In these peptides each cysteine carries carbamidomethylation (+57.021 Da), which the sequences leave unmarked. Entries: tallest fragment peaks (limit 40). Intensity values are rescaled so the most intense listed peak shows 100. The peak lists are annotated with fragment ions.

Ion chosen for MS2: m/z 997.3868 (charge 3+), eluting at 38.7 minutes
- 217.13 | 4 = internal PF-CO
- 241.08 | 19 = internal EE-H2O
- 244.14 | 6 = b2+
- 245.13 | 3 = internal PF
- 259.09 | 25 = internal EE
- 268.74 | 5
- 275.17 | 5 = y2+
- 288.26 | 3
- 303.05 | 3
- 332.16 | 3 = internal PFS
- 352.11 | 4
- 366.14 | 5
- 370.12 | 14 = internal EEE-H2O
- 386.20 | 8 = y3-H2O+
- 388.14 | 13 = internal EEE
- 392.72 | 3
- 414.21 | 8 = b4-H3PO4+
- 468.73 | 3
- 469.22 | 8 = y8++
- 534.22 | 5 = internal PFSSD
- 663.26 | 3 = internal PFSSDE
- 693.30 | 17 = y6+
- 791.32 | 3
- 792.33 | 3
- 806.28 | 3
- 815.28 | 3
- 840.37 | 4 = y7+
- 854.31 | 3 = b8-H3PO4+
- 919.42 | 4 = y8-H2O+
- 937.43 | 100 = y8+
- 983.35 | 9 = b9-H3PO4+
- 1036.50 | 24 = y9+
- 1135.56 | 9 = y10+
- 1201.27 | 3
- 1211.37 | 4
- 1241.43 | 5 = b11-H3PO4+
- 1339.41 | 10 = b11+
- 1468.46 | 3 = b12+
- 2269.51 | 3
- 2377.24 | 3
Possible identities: {"RSS[Phospho]TS[Phospho]GDTEEEEEEEVVPFSSDEQK": "35%", "RSS[Phospho]TSGDT[Phospho]EEEEEEEVVPFSSDEQK": "20%", "RSST[Phospho]S[Phospho]GDTEEEEEEEVVPFSSDEQK": "15%", "RSSTS[Phospho]GDT[Phospho]EEEEEEEVVPFSSDEQK": "10%"}
Neutral mass: 2989.139 Da

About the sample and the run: Sampled organism(s): Homo sapiens. Cleavage enzyme: trypsin. Spectra were recorded on Q Exactive HF using CID fragmentation.